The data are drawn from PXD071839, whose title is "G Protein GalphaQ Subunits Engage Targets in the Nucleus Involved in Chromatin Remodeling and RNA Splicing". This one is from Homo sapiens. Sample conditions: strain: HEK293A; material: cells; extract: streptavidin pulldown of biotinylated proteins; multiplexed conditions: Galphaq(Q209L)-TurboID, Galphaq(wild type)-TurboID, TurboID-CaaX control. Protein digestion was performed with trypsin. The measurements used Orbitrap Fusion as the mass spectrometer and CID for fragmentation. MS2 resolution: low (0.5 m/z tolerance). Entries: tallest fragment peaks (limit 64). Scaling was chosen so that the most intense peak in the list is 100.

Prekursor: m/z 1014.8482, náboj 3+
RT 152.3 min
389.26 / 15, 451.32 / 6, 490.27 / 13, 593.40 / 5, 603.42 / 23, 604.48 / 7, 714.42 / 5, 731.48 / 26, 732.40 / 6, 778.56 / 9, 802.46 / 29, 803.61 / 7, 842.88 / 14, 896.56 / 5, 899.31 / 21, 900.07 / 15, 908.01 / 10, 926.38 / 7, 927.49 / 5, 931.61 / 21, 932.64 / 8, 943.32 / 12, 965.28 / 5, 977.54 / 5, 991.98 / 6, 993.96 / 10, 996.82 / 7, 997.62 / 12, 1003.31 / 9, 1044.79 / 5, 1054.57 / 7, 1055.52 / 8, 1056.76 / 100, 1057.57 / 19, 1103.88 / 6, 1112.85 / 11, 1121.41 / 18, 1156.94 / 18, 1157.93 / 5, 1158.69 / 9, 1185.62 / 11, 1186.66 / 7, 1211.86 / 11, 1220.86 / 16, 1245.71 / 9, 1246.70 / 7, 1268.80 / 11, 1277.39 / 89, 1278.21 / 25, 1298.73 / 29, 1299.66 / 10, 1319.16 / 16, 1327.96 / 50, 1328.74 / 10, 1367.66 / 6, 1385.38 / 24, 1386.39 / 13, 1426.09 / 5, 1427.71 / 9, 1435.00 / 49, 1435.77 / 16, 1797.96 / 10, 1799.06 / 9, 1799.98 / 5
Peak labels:
- 389.26: y3 +DVR
- 490.27: y4 +T
- 603.42: y5 +I
- 731.48: y6 +Q
- 802.46: y7 +A
- 931.61: y8 +E
- 1044.79: y9 +L
- 1158.69: y10 +N
- 1245.71: y11 +S
- 1054.57: b6
- 1185.62: b7 +M
- 593.40: b7 2+
- 1298.73: b8 +I
- 1427.71: b9 +Q(+0.98)
- 842.88: b11 2+ +EQ
- 1797.96: b12 +I
- 899.31: b12 2+
- 943.32: b13 2+ +S
- 1056.76: b15 2+ +NL
- 1121.41: b16 2+ +E
- 1156.94: b17 2+ +A
- 1220.86: b18 2+ +Q
- 1277.39: b19 2+ +I
- 1327.96: b20 2+ +T
- 1385.38: b21 2+ +D
- 1435.00: b22 2+ +V
- 1211.86: b18-H2O 2+
- 604.48: y5 iso1
- 732.40: y6 iso1
- 803.61: y7 iso1
- 932.64: y8 iso1
- 1186.66: b7 iso1
- 1246.70: y11 iso1
- 1299.66: b8 iso1
- 1799.06: b12 iso1
Proposed peptide: (+304.21)-YC(+57.02)GQLQMIQ(+0.98)EQISNLEAQITDVR (50%) or (+304.21)-YC(+57.02)GQ(+0.98)LQMIQEQISNLEAQITDVR (20%) or (+304.21)-YC(+57.02)GQLQ(+0.98)MIQEQISNLEAQITDVR (15%) or (+304.21)-YC(+57.02)GQLQMIQEQ(+0.98)ISNLEAQITDVR (10%)
From protein: Keratin, type I cytoskeletal 9 (KRT9, P35527); Organism: Homo sapiens; Precursor neutral mass: 3041.523 Da